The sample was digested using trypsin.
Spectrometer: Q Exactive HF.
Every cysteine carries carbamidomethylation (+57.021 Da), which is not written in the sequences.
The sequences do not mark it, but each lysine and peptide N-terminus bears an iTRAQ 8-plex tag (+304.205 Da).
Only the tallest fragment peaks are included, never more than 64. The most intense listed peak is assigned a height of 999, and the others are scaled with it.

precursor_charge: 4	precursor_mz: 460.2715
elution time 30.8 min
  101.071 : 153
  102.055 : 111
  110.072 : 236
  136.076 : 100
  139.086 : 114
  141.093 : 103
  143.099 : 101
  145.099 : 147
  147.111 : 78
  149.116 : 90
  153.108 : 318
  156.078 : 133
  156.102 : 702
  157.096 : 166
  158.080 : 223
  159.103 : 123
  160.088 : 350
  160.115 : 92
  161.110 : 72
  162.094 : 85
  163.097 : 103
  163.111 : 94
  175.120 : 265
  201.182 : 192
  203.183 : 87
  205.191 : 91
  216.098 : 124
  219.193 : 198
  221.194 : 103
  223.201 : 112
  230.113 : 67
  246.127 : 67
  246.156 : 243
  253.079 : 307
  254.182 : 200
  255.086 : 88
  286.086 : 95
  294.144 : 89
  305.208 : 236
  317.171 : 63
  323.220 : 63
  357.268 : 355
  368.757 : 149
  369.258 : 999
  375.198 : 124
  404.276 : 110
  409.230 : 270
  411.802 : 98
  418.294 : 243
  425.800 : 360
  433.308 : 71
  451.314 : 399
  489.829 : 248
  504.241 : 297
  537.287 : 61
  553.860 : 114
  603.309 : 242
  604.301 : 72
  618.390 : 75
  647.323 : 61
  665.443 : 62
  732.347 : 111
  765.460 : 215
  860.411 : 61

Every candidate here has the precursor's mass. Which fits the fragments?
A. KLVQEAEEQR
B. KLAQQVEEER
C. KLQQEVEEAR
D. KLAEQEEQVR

Answer: C, KLQQEVEEAR.

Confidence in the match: 0.99
Fragment matches: imm Q (101.07); imm E (102.06); y1 (175.12); y2 (246.16); b1²⁺ (369.26); y3 (375.20); b2²⁺ (425.80); b3²⁺ (489.83); y4 (504.24); b4²⁺ (553.86); y5 (603.31); b5²⁺ (618.39); y6 (732.35); y7 (860.41)